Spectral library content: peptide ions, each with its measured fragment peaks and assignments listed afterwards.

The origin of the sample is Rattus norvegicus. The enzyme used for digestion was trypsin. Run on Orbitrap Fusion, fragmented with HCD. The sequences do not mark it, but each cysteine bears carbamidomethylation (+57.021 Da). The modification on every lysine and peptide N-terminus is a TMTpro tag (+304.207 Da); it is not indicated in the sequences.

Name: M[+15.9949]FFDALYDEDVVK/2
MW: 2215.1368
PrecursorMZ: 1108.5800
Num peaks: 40
120.081 7 Imm-F
136.076 8 Imm-Y
173.498 19
173.502 13
230.170 37
232.177 10
233.180 20
276.216 7
305.215 41 cleaved tag
360.256 7
376.252 11
388.252 30
388.288 9
418.299 8
450.231 7
451.320 100 y1
452.250 20 b1
481.310 28
507.325 7
535.320 15 b2-CH4SO
550.388 37 y2
628.378 7
634.373 6
649.457 23 y3
682.388 8 b3-CH4SO
689.416 7
764.484 10 y4
775.395 14
797.415 38 b4-CH4SO
861.413 10 b4
868.453 23 b5-CH4SO
893.527 12 y5
932.451 8 b5
981.537 11 b6-CH4SO
982.539 13
1008.553 9 y6
1077.078 29
1172.619 7
1356.742 7
1504.697 12
Probability: 0.99

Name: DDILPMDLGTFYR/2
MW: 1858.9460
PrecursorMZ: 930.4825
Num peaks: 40
120.081 9 Imm-F
136.076 8 Imm-Y
158.092 5 y1-NH3
173.499 16
175.119 25 y1
183.149 5
230.170 19
232.177 5
233.180 6
305.214 19 cleaved tag
321.156 10 y2-NH3
323.225 5
338.182 5 y2
344.127 22 internal-PMD
348.257 8
388.288 5
390.304 8
418.298 21
420.241 16 b1
451.320 30
452.283 4
457.212 6 internal-LPMD
468.224 4 y3-NH3
525.267 4
535.268 52 b2
546.357 16
643.320 6 y5
648.352 26 b3
663.400 16
733.442 6 a4
756.404 100 y6
761.437 36 b4
1099.524 25 y9
1104.557 7 b7
1212.609 7 y10
1325.694 20 y11
1440.719 15 y12
1699.816 11
1702.830 9
1704.835 11
Probability: 0.99